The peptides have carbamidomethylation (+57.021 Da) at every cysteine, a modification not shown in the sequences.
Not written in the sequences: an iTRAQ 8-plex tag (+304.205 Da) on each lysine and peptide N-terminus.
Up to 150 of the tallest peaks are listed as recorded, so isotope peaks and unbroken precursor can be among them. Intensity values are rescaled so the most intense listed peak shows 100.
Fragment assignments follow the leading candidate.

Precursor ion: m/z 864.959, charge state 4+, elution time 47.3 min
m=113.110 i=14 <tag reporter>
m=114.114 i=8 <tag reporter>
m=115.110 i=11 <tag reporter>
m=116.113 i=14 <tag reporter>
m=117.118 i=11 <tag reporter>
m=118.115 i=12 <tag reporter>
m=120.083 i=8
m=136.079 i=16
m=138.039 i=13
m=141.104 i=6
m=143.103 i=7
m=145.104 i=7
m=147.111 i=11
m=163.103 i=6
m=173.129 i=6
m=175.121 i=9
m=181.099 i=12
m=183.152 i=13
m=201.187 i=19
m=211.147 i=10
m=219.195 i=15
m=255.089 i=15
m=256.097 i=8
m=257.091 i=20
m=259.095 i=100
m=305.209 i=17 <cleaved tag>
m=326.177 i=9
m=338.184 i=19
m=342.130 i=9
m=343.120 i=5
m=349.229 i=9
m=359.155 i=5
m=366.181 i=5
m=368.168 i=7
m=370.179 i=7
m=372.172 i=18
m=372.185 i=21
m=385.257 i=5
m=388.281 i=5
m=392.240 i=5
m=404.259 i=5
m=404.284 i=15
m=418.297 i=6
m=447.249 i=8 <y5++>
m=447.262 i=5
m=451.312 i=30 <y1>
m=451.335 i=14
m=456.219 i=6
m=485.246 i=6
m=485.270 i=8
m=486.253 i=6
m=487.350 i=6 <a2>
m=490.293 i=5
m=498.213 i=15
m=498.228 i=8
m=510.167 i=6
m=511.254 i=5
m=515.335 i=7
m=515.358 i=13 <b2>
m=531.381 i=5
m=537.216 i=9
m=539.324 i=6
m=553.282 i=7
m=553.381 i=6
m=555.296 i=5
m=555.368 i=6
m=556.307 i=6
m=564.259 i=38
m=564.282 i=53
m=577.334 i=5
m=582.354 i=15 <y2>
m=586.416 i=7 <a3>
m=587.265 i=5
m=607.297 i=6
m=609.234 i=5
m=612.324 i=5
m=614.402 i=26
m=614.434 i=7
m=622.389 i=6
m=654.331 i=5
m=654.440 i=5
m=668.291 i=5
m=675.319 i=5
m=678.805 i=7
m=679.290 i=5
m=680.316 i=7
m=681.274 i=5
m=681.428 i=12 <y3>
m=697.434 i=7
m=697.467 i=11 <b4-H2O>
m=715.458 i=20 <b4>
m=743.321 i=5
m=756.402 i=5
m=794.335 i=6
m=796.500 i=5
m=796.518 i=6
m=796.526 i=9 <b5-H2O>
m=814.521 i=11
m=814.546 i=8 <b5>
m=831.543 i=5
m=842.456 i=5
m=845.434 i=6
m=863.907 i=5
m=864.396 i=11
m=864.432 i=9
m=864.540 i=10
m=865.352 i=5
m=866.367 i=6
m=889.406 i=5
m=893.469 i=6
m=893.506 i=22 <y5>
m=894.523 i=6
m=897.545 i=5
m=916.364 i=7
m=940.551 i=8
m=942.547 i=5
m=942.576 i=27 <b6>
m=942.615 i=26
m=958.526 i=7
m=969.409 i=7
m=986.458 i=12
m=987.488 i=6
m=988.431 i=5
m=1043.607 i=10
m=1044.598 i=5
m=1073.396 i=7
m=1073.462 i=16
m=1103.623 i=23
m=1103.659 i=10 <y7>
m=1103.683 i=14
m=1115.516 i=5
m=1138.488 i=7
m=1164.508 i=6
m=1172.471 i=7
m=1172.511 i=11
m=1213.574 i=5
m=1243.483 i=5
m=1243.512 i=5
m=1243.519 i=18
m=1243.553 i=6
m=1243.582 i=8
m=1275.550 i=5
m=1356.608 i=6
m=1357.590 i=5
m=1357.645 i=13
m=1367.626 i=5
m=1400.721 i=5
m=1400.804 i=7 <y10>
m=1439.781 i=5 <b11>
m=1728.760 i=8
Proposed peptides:
1) PLVTVQPLDGDMATDAQPTVPLPDVMK (90%)
Modifications: only the fixed ones
Calculated monoisotopic mass: 3455.8505 Da
Matched intensity: 20%
Bonds covered: 11 of 26
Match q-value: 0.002
Observed mass: 3455.807 Da

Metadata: The sample derives from Arachis hypogaea. Experimental condition: run type: fraction series; material: shell; extract: high-pH reversed-phase peptide fraction; itraq channels: mixed treatment conditions. The digest was prepared with trypsin. Which instrument? TripleTOF 5600.